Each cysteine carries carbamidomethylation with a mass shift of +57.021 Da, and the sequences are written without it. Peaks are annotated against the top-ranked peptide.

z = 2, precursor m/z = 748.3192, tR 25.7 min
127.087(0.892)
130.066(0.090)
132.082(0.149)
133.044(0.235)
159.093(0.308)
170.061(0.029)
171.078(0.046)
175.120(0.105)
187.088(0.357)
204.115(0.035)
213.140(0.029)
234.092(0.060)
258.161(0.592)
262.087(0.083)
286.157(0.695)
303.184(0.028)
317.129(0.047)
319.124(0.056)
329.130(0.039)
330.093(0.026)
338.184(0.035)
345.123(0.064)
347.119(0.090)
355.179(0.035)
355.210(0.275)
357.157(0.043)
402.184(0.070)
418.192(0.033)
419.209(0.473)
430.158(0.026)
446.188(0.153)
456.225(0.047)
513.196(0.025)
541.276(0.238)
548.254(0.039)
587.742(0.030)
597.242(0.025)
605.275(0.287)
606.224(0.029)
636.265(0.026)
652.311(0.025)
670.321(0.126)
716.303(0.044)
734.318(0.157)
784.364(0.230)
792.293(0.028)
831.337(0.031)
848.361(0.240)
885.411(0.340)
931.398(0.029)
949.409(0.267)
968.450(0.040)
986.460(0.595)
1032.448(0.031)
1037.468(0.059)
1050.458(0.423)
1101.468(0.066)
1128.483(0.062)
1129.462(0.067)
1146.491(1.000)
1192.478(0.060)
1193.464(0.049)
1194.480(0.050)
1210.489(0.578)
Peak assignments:
ion	m/z
y1	175.12
y3	419.21
y4	548.25
y5	605.28
y6	734.32
y7	848.36
y8	949.41
y9	1050.46
y10	1210.49
b2	286.16
b3	446.19
y3-CH4SO	355.21
y3-NH3	402.18
y5-CH4SO	541.28
y6-CH4SO	670.32
y6-H2O	716.30
y7-CH4SO	784.36
y7-NH3	831.34
y8-CH4SO	885.41
y8-H2O	931.40
y9-CH4SO	986.46
y9-H2O	1032.45
y10-CH4SO	1146.49
y10-H2O	1192.48
y10-NH3	1193.46
a2	258.16
a3	418.19
int. CT-CO	234.09
int. CT	262.09
int. WC-CO	319.12
int. WC	347.12
int. NEGE	430.16
imm C(cam)	133.04
imm W	159.09
Hits:
1) VWCTTNEGEPM(+15.99)R (confidence 99%)
Theoretical neutral mass: 1494.6231 Da; Error: +0.5 ppm; Measured neutral mass: 1494.624 Da

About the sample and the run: Enzymatic digestion was performed using trypsin. How were the spectra acquired? On Orbitrap Exploris 480, using HCD.